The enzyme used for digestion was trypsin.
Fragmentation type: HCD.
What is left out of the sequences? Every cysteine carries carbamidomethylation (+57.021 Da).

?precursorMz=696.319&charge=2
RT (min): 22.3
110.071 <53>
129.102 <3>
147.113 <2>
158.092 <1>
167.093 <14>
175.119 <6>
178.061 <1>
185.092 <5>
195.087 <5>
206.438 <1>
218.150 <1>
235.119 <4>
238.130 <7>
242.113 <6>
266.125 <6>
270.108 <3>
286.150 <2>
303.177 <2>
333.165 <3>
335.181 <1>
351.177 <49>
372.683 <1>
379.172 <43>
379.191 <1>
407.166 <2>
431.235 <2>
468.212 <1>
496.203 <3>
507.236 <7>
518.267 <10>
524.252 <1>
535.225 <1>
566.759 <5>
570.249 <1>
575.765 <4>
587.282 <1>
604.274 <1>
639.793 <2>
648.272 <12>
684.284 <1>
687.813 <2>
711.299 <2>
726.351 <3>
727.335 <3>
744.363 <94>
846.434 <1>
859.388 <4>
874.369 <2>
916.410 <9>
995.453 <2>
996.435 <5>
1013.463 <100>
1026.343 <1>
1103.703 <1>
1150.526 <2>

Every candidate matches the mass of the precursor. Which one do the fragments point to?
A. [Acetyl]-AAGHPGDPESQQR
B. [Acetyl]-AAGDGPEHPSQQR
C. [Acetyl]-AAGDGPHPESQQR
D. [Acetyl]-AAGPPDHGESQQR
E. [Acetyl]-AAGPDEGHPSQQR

A, that is, [Acetyl]-AAGHPGDPESQQR. b and y ions matched in the spectrum: 19 for A, 11 for B, 14 for C, 11 for D and 11 for E.

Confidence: 0.99
Assigned peaks: 1013.463 -> y9; 744.363 -> y6; 110.071 -> H immonium; 351.177 -> a4; 379.172 -> b4; 167.093 -> GH-CO internal; 648.272 -> b7; 518.267 -> y4; 916.410 -> y8; 507.236 -> y9^2+; 242.113 -> b3; 266.125 -> AGH internal; 175.119 -> y1; 566.759 -> y10-H2O^2+; 195.087 -> GH internal; 996.435 -> y9-NH3; 185.092 -> b2; 235.119 -> HP internal; 575.765 -> y10^2+; 859.388 -> y7; 727.335 -> y6-NH3; 270.108 -> PGD internal; 496.203 -> PGDPE internal; 726.351 -> y6-H2O; 639.793 -> y12^2+; 407.166 -> HPGD internal; 1150.526 -> y10; 303.177 -> y2; 995.453 -> y9-H2O; 286.150 -> y2-NH3; 874.369 -> b9; 431.235 -> y3; 570.249 -> PESQQ internal; 604.274 -> y11^2+; 372.683 -> y6^2+; 158.092 -> y1-NH3